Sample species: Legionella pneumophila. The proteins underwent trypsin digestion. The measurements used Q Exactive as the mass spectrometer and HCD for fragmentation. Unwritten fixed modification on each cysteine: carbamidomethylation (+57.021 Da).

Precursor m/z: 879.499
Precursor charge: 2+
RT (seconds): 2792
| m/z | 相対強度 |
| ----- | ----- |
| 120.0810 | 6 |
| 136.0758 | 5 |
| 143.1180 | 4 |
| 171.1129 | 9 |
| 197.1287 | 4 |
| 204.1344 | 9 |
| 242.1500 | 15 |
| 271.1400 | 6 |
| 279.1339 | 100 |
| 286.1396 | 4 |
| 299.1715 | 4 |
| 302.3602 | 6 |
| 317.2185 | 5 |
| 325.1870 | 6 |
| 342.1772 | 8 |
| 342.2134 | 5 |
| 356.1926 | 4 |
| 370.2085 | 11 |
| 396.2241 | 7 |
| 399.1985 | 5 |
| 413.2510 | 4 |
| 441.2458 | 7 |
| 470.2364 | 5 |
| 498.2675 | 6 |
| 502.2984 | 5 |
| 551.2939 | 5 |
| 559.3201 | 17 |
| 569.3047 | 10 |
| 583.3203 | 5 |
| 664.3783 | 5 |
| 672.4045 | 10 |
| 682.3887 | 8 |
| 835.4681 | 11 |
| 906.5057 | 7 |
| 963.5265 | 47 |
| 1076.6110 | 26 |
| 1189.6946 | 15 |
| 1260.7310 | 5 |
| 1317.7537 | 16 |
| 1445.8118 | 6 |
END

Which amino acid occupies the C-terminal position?
Lysine, i.e. K.

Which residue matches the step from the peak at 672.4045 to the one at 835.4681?
Here the gap is 163.0636, a match for tyrosine (Y) with its residue mass of 163.0633.

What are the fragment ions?
mz,ion
136.0758,imm(Y)
143.1180,a2+
171.1129,b2+
204.1344,y2+
242.1500,b3+
271.1400,int AAAG
299.1715,int GQI
317.2185,y3+
342.2134,a5+
356.1926,int LGGQ
370.2085,b5+
413.2510,a6+
441.2458,b6+
498.2675,b7+
502.2984,y5+
551.2939,b8-H2O+
559.3201,y6+
569.3047,b8+
664.3783,b9-H2O+
672.4045,y7+
682.3887,b9+
835.4681,y8+
906.5057,y9+
963.5265,y10+
1076.6110,y11+
1189.6946,y12+
1260.7310,y13+
1317.7537,y14+
1445.8118,y16+

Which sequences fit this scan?
VAAAGAGALLGAYLGGQIGK [secure]

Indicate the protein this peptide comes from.
Glycine zipper 2TM domain-containing protein (C3928_04420, A0A2S6F1K9), residues 49 to 68; number of other genes with the same peptide: 1.